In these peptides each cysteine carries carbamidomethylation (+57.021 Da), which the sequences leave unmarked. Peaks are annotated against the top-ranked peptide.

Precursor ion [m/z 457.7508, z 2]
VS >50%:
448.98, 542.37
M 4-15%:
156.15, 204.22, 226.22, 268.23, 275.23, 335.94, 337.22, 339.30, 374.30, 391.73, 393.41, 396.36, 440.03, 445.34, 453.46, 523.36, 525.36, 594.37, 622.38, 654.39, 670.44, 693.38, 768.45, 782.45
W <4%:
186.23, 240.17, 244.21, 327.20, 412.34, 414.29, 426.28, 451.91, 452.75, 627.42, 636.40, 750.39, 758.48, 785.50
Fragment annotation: {"y2-H2O": 186.23, "y2": 204.22, "y3": 275.23, "y7++": 335.94, "y4": 374.30, "y8++": 393.41, "y5": 445.34, "p-H2O++": 448.98, "b5-H2O": 523.36, "y6-NH3": 525.36, "y6": 542.37, "b6-H2O": 622.38, "y7": 670.44, "b7-H2O": 693.38, "b8-H2O": 750.39, "y8": 785.50}
Candidate sequences:
1) EDKPAVAGK (prob. 99%)
Molecular formula: C39H67N11O14 | Calculated monoisotopic mass: 913.4869 Da | Precursor error: +0.2 ppm | Bonds covered: 7 of 8 | Organism: Pogona vitticeps | Neutral mass: 913.487 Da | Residues whose order the peaks leave open: G8-K9

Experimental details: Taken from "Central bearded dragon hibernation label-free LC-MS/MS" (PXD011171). The sample comes from Pogona vitticeps. The protein sample was treated with trypsin for digestion. Instrument used: Orbitrap Fusion Lumos. Fragment tolerance: 0.5 m/z.